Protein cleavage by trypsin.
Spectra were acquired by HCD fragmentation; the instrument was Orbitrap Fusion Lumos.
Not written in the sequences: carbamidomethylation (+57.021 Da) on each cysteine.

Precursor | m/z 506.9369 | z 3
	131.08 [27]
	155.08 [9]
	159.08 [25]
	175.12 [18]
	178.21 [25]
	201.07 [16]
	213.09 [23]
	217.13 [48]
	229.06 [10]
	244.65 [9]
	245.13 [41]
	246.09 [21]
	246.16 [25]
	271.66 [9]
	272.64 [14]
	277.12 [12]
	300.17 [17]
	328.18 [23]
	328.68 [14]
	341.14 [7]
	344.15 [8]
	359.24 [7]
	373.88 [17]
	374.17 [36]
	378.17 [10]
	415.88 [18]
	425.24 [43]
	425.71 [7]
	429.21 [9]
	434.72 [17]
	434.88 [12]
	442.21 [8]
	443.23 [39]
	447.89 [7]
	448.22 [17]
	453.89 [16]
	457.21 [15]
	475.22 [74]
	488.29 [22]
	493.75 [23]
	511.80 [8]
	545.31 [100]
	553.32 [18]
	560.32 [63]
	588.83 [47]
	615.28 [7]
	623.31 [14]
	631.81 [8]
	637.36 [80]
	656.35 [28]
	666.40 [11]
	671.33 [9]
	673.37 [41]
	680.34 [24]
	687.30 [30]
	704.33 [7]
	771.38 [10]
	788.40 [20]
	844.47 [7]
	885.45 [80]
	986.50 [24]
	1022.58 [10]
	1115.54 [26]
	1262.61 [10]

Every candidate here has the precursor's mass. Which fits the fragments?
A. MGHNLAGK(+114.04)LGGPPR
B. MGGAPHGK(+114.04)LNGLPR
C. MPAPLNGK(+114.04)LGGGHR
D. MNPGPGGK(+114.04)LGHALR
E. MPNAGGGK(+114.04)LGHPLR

MNPGPGGK(+114.04)LGHALR, option D. Series b and y, matched ions: 1 for A, 4 for B, 1 for C, 10 for D and 3 for E.

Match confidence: 99%
Fragment annotation: 175.12: y1, 359.24: y3, 553.32: y5, 666.40: y6, 1022.58: y9, 511.80: y9++, 560.32: y10++, 588.83: y11++, 637.36: y12++, 425.24: y12+++, 246.09: b2, 229.06: b2-NH3